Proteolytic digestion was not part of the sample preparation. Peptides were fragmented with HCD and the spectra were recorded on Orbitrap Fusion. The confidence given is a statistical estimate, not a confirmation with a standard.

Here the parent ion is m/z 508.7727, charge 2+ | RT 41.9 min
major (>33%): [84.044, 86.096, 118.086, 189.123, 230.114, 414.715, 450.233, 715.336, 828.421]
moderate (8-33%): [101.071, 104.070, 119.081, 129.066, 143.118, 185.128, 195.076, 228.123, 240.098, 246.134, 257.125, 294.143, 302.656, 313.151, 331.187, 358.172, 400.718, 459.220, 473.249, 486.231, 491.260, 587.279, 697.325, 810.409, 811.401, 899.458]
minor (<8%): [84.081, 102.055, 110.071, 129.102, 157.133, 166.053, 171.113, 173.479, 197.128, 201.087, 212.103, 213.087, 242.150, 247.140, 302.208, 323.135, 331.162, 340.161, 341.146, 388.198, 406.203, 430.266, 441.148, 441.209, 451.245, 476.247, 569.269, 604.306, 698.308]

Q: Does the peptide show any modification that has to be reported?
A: No modification to report.

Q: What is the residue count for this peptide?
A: Peptide length = 9 residues.

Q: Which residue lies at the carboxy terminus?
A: V = valine.

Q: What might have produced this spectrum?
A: TQTQQQIAV
Probability correct: 98%

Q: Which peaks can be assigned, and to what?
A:
mz,ion
84.04,imm Q-NH3
86.10,imm L/I
101.07,imm Q
118.09,y1+
157.13,int(IA-CO)
171.11,y2-H2O+
185.13,int(IA)
189.12,y2+
212.10,b2-H2O+
213.09,b2-NH3+
230.11,b2+
242.15,int(QI)
257.13,int(QQ)
302.21,y3+
313.15,b3-H2O+
331.16,b3+
340.16,int(QTQ-H2O)
358.17,int(QTQ)
430.27,y4+
441.21,b4-H2O+
459.22,b4+
486.23,int(QTQQ)
569.27,b5-H2O+
587.28,b5+
697.33,b6-H2O+
698.31,b6-NH3+
715.34,b6+
810.41,b7-H2O+
811.40,b7-NH3+
828.42,b7+
899.46,b8+

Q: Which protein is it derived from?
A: Nuclear transcription factor Y subunit alpha (NFYA, P23511), residues 146 to 154.

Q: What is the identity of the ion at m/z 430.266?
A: The peak at m/z 430.266 is y4+: the last 4 residues (QIAV), charge 1+.